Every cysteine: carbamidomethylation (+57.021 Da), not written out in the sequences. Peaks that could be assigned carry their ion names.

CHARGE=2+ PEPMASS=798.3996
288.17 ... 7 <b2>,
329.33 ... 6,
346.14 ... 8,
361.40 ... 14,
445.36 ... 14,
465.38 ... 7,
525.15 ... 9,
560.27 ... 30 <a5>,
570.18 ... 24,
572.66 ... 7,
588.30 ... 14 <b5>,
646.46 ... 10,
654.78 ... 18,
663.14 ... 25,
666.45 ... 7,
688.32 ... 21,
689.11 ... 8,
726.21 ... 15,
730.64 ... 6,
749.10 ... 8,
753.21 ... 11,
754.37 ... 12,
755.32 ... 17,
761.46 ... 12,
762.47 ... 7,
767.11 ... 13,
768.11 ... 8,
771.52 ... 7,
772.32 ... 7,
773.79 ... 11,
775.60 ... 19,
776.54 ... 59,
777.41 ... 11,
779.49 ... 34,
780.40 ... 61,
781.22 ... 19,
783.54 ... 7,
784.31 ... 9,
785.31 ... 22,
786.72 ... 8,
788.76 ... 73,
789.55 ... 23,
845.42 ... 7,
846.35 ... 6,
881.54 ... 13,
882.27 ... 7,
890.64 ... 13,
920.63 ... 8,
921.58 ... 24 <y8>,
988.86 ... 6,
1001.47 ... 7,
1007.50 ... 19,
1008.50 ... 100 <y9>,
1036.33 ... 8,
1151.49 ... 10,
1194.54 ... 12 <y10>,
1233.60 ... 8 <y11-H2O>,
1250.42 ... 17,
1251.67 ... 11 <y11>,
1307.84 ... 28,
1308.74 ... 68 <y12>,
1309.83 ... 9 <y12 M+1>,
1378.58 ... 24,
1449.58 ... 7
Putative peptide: TWGGWSLNQDVQAK[Label:13C(6)] (probable)
Modified residues: a heavy SILAC label on K14; Theoretical neutral mass: 1594.7835 Da; Share of listed intensity explained: 25%; Protein: Vesicular-fusion protein SEC18 (SEC18, P18759); Position in protein: 87-100; Order not fixed by the main ion series: T1-W2, L7-K14

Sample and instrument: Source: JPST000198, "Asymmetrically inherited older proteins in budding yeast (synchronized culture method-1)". Species sampled: Saccharomyces cerevisiae. Sample details: material: daughter cells; treatment: alpha-factor synchronization; time: one cell cycle after G1 release; fraction: fraction 9. Peptides were generated by digestion with trypsin. Acquisition was done on LTQ Orbitrap. The fragment scans are low resolution (about ±0.5 m/z).